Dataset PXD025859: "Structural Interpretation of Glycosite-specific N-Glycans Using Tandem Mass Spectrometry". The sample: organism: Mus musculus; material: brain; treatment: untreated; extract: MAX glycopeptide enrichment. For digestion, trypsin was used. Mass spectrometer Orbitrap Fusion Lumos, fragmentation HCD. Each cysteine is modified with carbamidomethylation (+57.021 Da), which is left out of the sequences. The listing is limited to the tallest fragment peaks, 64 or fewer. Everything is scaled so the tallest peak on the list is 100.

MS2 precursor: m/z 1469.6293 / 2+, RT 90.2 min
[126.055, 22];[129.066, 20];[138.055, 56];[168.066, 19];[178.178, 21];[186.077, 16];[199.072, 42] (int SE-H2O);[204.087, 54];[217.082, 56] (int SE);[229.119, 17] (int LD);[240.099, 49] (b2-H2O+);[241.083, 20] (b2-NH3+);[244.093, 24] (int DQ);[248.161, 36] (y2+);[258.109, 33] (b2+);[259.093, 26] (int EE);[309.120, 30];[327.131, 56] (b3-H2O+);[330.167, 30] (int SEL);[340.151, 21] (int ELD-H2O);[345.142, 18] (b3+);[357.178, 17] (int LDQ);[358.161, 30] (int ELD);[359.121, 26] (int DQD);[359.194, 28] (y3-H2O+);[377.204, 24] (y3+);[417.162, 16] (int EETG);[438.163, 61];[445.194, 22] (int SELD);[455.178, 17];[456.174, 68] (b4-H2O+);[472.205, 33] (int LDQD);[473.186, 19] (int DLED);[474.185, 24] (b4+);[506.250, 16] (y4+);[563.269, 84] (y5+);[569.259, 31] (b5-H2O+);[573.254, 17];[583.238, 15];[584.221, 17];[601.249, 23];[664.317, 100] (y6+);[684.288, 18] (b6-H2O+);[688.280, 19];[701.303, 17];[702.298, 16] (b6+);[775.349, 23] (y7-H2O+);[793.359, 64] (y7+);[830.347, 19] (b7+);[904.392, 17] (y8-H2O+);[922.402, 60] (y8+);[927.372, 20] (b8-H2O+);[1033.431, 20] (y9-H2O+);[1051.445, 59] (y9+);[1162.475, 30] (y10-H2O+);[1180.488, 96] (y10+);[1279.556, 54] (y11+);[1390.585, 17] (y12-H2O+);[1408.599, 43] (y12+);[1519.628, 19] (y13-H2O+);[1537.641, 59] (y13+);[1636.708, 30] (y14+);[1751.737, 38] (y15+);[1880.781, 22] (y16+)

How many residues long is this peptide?
25 residues long.

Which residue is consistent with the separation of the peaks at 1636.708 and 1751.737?
The gap comes to 115.029. The residue that fits is aspartate (D), residue mass 115.027.

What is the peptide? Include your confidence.
EQSELDQDLEDVEEVEEEETGEETK
Estimated confidence: 99%